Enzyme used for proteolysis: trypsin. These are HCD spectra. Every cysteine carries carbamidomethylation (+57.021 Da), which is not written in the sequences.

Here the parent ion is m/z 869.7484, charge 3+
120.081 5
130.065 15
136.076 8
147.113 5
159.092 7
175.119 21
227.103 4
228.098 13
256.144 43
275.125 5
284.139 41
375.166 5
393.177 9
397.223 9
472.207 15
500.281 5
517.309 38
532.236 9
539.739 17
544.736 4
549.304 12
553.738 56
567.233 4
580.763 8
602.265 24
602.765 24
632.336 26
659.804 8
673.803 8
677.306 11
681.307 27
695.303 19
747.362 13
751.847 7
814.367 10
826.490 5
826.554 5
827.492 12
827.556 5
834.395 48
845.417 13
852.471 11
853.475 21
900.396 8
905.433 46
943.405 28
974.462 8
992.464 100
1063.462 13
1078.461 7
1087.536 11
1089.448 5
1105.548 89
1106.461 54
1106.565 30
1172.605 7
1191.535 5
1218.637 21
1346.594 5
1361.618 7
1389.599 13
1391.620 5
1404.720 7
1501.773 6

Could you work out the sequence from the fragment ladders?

With a charge of 3+, the precursor at m/z 869.7484 amounts to 2606.223 Da as a neutral molecule.

With water plus a proton (19.018) as the starting point, the y ladder from the C-terminus reads:
y1 175.119: +156.101 = R
y? 517.309: +342.190 = a gap (could be R + W, in either order)
y? 632.336: +115.027 = D
y? 747.362: +115.026 = D
y? 834.395: +87.033 = S
y? 905.433: +71.038 = A
y? 992.464: +87.031 = S
y? 1105.548: +113.084 = L/I
y? 1218.637: +113.089 = L/I
y? 1404.720: +186.083 = W
y? 1501.773: +97.053 = P
The whole peptide (MH+) lies 1105.46 above the last y ion, matching an unread stretch

b-ion ladder, read starting at the N-terminus, from a single proton (1.007):
b? 393.177: +392.170 = an unread stretch
b? 677.306: +284.129 = a gap (could be F + H, in either order)
b? 814.367: +137.061 = H
b? 943.405: +129.038 = E
b? 1106.461: +163.056 = Y
b? 1389.599: +283.138 = a gap (could be P + W, in either order)

Partial sequence: [392.170 Da][284.129 Da]HEYPWLLSASDD[342.190 Da]R. I and L are not distinguished.

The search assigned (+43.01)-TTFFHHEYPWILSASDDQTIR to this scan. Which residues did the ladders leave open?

392.170 Da is (+43.01)-TTF, whose residues add up to 392.170.
284.129 Da is FH, whose residues add up to 284.127.
342.190 Da is QTI, whose residues add up to 342.190.
The whole peptide comes to 2606.219 Da, against 2606.223 measured.

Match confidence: 0.99
Peak labels:
imm. F	120.081
imm. Y	136.076
imm. W	159.092
y1	175.119
b2-H2O	228.098
int(PW-CO)	256.144
int(HH)	275.125
int(PW)	284.139
b3-H2O	375.166
b3	393.177
int(PWI)	397.223
b7++	472.207
y4-NH3	500.281
y4	517.309
b8-H2O++	544.736
b8++	553.738
int(HHEY)	567.233
b9++	602.265
b9++ isotope	602.765
y5	632.336
b5	677.306
b10++	695.303
y6	747.362
b11++	751.847
b6	814.367
y7	834.395
y8	905.433
b7	943.405
y9-H2O	974.462
y9	992.464
y10-H2O	1087.536
y10	1105.548
b8	1106.461
y11	1218.637
b10	1389.599
y12	1404.720
y13	1501.773